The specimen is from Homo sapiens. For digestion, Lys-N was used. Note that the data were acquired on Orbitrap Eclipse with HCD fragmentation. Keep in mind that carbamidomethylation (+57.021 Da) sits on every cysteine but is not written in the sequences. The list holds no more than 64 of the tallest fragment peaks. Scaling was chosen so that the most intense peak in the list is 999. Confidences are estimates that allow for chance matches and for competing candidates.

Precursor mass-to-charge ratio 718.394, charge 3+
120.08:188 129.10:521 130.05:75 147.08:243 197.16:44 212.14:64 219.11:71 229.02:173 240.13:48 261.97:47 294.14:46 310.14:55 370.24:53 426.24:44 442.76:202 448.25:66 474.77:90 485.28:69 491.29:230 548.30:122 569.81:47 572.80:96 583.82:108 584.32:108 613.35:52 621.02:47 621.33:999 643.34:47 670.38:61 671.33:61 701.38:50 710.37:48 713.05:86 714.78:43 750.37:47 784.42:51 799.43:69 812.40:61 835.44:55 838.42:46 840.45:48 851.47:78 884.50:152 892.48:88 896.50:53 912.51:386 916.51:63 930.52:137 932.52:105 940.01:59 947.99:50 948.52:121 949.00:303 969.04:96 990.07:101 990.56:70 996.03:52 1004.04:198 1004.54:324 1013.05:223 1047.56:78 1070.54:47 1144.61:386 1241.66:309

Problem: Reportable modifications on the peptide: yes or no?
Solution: No modification to report.

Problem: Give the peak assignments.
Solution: 147.08 = y2, 294.14 = y3, 932.52 = y8, 1047.56 = y9, 1144.61 = y10, 572.80 = y10²⁺, 1241.66 = y11, 621.33 = y11²⁺, 892.48 = y16²⁺, 1013.05 = y18²⁺, 370.24 = b3, 485.28 = b4, 799.43 = b7, 912.51 = b8, 930.52 = b16²⁺, 1004.04 = b17²⁺, 947.99 = y17-NH3²⁺, 1004.54 = y18-NH3²⁺, 448.25 = b8-NH3²⁺, 219.11 = FA internal, 310.14 = PPD internal, 120.08 = F immonium

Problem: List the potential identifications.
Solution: KIQDKEGIPPDQQRLIFAG - 98%

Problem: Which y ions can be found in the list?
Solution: y2, y3, y8, y9, y10, y11, y16 and y18.